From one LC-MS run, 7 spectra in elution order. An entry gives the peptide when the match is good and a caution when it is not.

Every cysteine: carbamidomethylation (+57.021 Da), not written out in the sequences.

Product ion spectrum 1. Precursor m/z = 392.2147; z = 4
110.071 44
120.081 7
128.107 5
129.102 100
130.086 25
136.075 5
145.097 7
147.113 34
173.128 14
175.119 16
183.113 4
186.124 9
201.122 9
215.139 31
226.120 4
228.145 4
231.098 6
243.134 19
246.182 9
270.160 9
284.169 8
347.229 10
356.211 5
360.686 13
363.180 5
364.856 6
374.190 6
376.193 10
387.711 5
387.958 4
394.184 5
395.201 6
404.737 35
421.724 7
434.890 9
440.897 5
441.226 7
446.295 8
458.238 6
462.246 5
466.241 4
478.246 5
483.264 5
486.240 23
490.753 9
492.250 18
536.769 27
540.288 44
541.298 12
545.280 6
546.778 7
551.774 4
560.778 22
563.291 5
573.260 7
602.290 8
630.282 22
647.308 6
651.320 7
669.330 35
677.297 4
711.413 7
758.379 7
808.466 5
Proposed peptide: AREESGKPGAHVTVK
Confidence: firm
Runners-up: none in contention
Calculated monoisotopic mass: 1564.8322 Da
Interpreted peaks:
* 110.07 = Imm-H
* 129.10 = y(1)-H2O
* 130.09 = y(1)-NH3
* 147.11 = y(1)
* 173.13 = internal VT-CO
* 183.11 = internal VT-H2O
* 186.12 = internal GK
* 201.12 = internal VT
* 215.14 = y(4)-NH3^2
* 226.12 = internal PGA
* 228.15 = b(2)
* 246.18 = y(2)
* 270.16 = y(8)^3
* 347.23 = y(3)
* 356.21 = y(7)^2
* 363.18 = internal PGAH
* 374.19 = b(11)^3
* 387.71 = parent-H2O^4
* 387.96 = parent-NH3^4
* 404.74 = y(8)^2
* 440.90 = b(13)^3
* 446.30 = y(4)
* 462.25 = internal PGAHV
* 492.25 = b(10)^2
* 551.77 = b(11)-H2O^2
* 560.78 = b(11)^2
* 563.29 = internal PGAHVT
* 573.26 = b(5)
* 602.29 = a(6)
* 630.28 = b(6)
* 711.41 = y(7)
* 758.38 = b(7)
* 808.47 = y(8)

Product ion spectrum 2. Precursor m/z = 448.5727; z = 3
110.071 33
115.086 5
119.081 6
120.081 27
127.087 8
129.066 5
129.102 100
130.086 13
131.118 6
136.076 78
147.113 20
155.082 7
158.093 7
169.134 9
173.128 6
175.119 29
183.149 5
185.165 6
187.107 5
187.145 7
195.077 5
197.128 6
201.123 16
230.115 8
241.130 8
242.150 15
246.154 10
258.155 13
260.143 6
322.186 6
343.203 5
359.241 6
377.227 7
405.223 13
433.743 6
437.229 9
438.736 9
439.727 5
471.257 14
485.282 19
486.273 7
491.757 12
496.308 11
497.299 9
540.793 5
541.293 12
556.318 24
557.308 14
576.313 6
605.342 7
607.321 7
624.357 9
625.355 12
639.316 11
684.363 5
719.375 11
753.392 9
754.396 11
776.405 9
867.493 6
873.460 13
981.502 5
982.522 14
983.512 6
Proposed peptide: IQTQPGYANT[Dehydrated]LR
Confidence: good
Runners-up: none in contention
Calculated monoisotopic mass: 1342.6993 Da
Interpreted peaks:
* 136.08 = Imm-Y
* 158.09 = y(1)-NH3
* 175.12 = y(1)
* 242.15 = b(2)
* 343.20 = b(3)
* 437.23 = y(8)^2
* 471.26 = b(4)
* 485.28 = y(4)
* 556.32 = y(5)
* 607.32 = b(6)-H2O
* 719.38 = y(6)
* 776.41 = y(7)
* 873.46 = y(8)
* 983.51 = y(9)-H2O

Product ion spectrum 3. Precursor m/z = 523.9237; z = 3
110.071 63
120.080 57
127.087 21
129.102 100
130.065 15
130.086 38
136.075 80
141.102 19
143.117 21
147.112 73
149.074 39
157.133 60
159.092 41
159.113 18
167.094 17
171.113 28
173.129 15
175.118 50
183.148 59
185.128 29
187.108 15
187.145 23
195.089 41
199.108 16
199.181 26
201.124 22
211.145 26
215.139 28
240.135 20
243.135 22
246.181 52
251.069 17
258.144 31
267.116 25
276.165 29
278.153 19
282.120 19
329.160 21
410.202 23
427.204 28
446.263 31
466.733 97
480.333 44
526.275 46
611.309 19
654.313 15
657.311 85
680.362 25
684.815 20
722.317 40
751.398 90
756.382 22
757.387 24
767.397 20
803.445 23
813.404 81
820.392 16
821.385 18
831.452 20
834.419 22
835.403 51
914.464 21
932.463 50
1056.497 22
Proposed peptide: LAQSNGWGVMVS[Formyl]HR
Confidence: good
Runners-up: none in contention
Calculated monoisotopic mass: 1568.7518 Da
Interpreted peaks:
* 110.07 = Imm-H
* 157.13 = a(2)
* 159.09 = Imm-W
* 175.12 = y(1)
* 185.13 = b(2)
* 329.16 = y(5)^2
* 427.20 = y(3)
* 526.28 = y(4)
* 657.31 = y(5)
* 684.82 = y(12)-NH3^2
* 756.38 = y(6)
* 813.40 = y(7)
* 1056.50 = y(9)

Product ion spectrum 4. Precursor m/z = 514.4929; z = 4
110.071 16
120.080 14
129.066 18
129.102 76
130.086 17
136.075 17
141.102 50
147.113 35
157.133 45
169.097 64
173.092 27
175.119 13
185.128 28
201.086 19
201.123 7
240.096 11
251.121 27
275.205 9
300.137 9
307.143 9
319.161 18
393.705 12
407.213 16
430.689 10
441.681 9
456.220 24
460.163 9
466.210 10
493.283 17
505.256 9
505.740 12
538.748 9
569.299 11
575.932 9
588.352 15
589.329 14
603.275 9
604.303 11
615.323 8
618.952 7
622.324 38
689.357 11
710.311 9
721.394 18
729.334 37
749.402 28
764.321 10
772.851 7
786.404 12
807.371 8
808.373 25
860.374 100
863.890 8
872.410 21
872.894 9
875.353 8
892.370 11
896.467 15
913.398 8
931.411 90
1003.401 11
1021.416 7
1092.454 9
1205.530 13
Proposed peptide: LAEQAERYDE[Dehydrated]M[Oxidation]VESMKK
Confidence: tentative
Runners-up: LAEQAE[Dehydrated]RYDEM[Oxidation]VESMKK, speculative; LAEQAERYD[Dehydrated]EM[Oxidation]VESMKK, speculative
These differ only in where the modification sits.
Interpreted peaks (first sequence):
* 129.10 = y(1)-H2O
* 130.09 = y(1)-NH3
* 136.08 = Imm-Y
* 147.11 = y(1)
* 157.13 = a(2)
* 185.13 = b(2)
* 275.21 = y(2)
* 493.28 = y(4)
* 538.75 = b(9)^2
* 604.30 = y(5)-H2O
* 622.32 = y(5)
* 721.39 = y(6)
* 772.85 = b(13)-H2O^2
* 807.37 = y(13)^2

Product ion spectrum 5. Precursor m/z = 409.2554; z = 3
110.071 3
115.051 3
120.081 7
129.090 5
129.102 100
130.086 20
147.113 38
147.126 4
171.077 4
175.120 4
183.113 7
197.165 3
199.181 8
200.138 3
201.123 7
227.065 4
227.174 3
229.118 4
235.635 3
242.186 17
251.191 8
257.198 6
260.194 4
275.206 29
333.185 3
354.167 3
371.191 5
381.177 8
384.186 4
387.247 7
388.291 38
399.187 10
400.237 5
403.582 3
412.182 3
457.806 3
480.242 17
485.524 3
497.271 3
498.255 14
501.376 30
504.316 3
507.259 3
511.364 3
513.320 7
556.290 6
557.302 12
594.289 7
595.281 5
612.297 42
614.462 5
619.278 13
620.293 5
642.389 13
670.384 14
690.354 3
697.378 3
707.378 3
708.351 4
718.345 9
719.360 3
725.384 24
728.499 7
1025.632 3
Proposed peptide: DLT[Dehydrated]SVNILLKK
Confidence: good
Runners-up: none in contention
Calculated monoisotopic mass: 1224.7442 Da
Interpreted peaks:
* 129.10 = y(1)-H2O
* 130.09 = y(1)-NH3
* 147.11 = y(1)
* 171.08 = internal T[Dehydrated]S
* 199.18 = internal IL-CO
* 201.12 = a(2)
* 227.17 = internal IL
* 229.12 = b(2)
* 242.19 = internal LK
* 251.19 = y(4)^2
* 257.20 = y(2)-H2O
* 275.21 = y(2)
* 371.19 = a(4)
* 381.18 = b(4)-H2O
* 384.19 = internal T[Dehydrated]SVN
* 388.29 = y(3)
* 399.19 = b(4)
* 403.58 = parent-NH3^3
* 457.81 = y(8)^2
* 480.24 = b(5)-H2O
* 498.26 = b(5)
* 501.38 = y(4)
* 594.29 = b(6)-H2O
* 612.30 = b(6)
* 614.46 = y(5)
* 707.38 = b(7)-H2O
* 708.35 = b(7)-NH3
* 725.38 = b(7)
* 728.50 = y(6)

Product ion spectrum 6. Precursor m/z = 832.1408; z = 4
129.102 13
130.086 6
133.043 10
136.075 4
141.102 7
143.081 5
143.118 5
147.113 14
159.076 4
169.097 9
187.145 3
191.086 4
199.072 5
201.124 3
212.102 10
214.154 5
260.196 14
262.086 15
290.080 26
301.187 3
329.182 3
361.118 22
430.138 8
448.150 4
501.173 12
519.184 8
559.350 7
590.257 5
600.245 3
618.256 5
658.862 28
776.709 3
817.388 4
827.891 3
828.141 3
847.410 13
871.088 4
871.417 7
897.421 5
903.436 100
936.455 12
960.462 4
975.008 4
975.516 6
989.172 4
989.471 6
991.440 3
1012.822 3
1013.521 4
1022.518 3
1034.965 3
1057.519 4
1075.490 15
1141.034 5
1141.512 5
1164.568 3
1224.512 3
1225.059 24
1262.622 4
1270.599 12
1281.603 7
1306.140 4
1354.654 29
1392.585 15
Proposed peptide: CEASAVPAPDFEWYRDDTRINSAN[Deamidated]GLEIK
Confidence: fair
Runners-up: CEASAVPAPDFEWYRDDTRIN[Deamidated]SANGLEIK, speculative
These differ only in where the modification sits.
Interpreted peaks (first sequence):
* 129.10 = y(1)-H2O
* 130.09 = y(1)-NH3
* 133.04 = a(1)
* 136.08 = Imm-Y
* 141.10 = internal PA-CO
* 147.11 = y(1)
* 159.08 = internal AS
* 169.10 = internal PA
* 260.20 = y(2)
* 262.09 = a(2)
* 290.08 = b(2)
* 329.18 = internal ASAV
* 361.12 = b(3)
* 430.14 = b(4)-H2O
* 448.15 = b(4)
* 501.17 = b(5)-H2O
* 519.18 = b(5)
* 559.35 = y(5)
* 590.26 = a(6)
* 600.25 = b(6)-H2O
* 618.26 = b(6)
* 658.86 = y(12)^2
* 776.71 = y(19)^3
* 827.89 = parent-NH3^4
* 828.14 = parent-NH3^4 iso1
* 847.41 = y(21)^3
* 871.09 = y(22)^3
* 871.42 = y(22)^3 iso1
* 903.44 = y(23)^3
* 936.46 = y(24)^3
* 1012.82 = y(27)^3
* 1164.57 = y(19)^2
* 1270.60 = y(21)^2
* 1306.14 = y(22)^2
* 1354.65 = y(23)^2

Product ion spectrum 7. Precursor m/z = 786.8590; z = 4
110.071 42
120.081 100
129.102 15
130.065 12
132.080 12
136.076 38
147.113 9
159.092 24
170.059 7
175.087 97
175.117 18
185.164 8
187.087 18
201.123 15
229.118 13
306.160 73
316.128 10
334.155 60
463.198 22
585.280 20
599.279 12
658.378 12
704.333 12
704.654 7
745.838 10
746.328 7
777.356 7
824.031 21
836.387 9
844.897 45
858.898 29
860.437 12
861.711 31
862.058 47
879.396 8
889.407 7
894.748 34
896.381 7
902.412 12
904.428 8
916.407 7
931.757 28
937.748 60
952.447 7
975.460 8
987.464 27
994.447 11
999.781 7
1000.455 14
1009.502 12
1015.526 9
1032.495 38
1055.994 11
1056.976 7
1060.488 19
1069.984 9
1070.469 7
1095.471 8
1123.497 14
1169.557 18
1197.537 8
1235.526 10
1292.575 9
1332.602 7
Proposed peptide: FWEVIS[Formyl]DEHGIDPTGTYHGDSDLQLER
Confidence: good
Runners-up: none in contention
Calculated monoisotopic mass: 3143.4108 Da
Interpreted peaks:
* 110.07 = Imm-H
* 120.08 = Imm-F
* 136.08 = Imm-Y
* 159.09 = Imm-W
* 175.12 = y(1)
* 201.12 = internal EV-CO
* 229.12 = internal EV
* 306.16 = a(2)
* 316.13 = internal WE
* 334.16 = b(2)
* 463.20 = b(3)
* 585.28 = y(10)^2
* 658.38 = y(5)
* 704.33 = y(19)^3
* 745.84 = y(13)^2
* 777.36 = b(13)^2
* 824.03 = y(22)^3
* 836.39 = y(15)-NH3^2
* 844.90 = y(15)^2
* 860.44 = y(7)
* 861.71 = y(23)^3
* 894.75 = y(24)^3
* 902.41 = y(16)^2
* 937.75 = y(25)^3
* 975.46 = y(8)
* 987.46 = y(18)^2
* 999.78 = y(26)^3
* 1032.50 = y(9)
* 1055.99 = y(19)^2
* 1056.98 = b(18)^2
* 1169.56 = y(10)
* 1235.53 = y(22)^2
* 1332.60 = y(11)

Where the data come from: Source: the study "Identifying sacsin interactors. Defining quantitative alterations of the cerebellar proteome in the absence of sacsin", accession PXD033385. Species listed for the study: Homo sapiens and Mus musculus. Experimental condition: strain: C57BL/6; material: cerebellum; genotype: Sacs knockout; extract: whole tissue lysate (8 M urea); method: Orbitrap Exploris 480. The digest was prepared with trypsin. Fragmentation used: HCD.